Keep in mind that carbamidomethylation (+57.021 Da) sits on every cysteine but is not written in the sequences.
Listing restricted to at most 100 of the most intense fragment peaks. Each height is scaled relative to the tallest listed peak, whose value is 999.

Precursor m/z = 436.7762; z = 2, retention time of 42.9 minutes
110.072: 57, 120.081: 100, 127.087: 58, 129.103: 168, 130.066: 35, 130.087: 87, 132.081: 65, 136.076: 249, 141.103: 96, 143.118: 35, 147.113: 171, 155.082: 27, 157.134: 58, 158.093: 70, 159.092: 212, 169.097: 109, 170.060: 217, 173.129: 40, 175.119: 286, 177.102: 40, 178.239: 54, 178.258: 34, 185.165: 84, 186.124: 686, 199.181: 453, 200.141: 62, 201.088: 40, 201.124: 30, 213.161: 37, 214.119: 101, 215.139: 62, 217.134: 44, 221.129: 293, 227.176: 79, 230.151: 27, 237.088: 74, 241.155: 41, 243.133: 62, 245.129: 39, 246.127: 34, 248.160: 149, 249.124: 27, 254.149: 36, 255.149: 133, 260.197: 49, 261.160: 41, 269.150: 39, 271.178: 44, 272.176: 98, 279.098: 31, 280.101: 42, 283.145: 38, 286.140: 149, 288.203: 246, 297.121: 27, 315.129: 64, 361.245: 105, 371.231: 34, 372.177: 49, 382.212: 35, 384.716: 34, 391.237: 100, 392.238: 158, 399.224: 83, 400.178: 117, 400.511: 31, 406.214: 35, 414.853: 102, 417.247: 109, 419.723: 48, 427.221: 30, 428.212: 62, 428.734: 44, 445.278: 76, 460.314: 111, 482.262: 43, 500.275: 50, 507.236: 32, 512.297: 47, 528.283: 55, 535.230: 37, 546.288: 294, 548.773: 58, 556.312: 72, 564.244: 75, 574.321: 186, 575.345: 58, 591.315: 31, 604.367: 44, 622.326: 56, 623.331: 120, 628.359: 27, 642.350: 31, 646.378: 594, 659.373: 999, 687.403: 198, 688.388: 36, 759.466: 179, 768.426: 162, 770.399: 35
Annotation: 147.113 = y1, 248.160 = y2, 361.245 = y3, 460.314 = y4, 575.345 = y5, 646.378 = y6, 759.466 = y7, 227.176 = b2, 129.103 = y1-H2O, 130.087 = y1-NH3, 230.151 = y2-H2O, 371.231 = y7-H2O++, 199.181 = a2
Rank 1: IIADVLTK
Chance of being right: 0.99
Could also be: nothing close
Modifications: none; Molecular formula: C40H73N9O12; Calculated monoisotopic mass: 871.5379 Da; Precursor mass error: -0.0 ppm; Explained intensity: 21%; Precursor neutral mass: 871.538 Da

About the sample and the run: The material is from Moorella thermoacetica ATCC 39073. The peptides come from proteins digested with trypsin. These are HCD spectra acquired on Orbitrap Fusion Lumos.